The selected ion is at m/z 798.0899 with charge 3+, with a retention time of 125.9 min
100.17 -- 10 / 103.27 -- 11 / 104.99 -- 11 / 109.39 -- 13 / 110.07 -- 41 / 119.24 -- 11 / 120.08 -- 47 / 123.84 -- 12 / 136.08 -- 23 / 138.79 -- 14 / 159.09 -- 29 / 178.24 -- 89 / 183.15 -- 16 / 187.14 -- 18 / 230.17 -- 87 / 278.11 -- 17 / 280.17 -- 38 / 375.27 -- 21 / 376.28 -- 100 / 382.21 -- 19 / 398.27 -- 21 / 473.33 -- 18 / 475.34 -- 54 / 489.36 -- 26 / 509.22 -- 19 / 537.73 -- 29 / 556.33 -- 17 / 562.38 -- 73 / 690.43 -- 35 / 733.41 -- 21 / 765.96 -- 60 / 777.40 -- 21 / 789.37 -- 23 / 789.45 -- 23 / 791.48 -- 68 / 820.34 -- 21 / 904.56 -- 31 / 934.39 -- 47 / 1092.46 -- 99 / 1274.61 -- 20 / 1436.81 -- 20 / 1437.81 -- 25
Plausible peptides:
* REEEEFNTGPLSVLTQSVK[TMT6plex] (almost certain)
Molecular formula: C101[13C]4H171N26[15N]O36
Error: -0.2 ppm
Explained intensity: 51%
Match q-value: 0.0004
Taxon: Felis catus
Fragment annotation: y1 376.28 | y2 475.34 | y3 562.38 | y4 690.43 | y5 791.48 | y6 904.56 | b6 820.34 | b7 934.39 | b9 1092.46 | b8-H2O++ 509.22 | b9-H2O++ 537.73 | immonium F 120.08 | tag ion 230.17

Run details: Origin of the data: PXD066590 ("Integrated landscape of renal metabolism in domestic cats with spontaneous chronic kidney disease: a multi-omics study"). The sample was taken from Felis catus. Cleavage enzyme: trypsin. Spectrometer: Orbitrap Fusion Lumos.